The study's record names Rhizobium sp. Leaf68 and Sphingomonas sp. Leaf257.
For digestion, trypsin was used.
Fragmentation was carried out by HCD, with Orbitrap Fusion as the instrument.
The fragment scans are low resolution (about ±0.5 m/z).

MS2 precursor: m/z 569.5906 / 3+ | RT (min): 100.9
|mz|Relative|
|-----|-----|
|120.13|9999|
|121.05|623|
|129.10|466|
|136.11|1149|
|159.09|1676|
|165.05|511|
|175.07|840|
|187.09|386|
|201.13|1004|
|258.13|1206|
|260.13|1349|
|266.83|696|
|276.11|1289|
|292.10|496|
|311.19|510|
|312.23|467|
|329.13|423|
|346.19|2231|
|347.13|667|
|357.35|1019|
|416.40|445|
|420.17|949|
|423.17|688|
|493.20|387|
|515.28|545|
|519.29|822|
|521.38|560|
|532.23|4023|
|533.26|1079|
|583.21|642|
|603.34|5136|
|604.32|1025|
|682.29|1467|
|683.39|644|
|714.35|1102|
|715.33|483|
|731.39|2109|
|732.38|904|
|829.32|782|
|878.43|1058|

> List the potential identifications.
VC(cam)MQYFFQAWGNR
Confidence: 0.99

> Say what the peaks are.
y1 175.07, y3 346.19, y4 532.23, y4²⁺ 266.83, y5 603.34, y6 731.39, y7 878.43, b2 260.13, b4 519.29, b5 682.29, b6 829.32, y3-NH3 329.13, y4-NH3 515.28, y6-NH3 714.35, Imm-F 120.13, Imm-Y 136.11, Imm-W 159.09, y4+i 533.26, y5+i 604.32, b5+i 683.39, y6-NH3+i 715.33, y6+i 732.38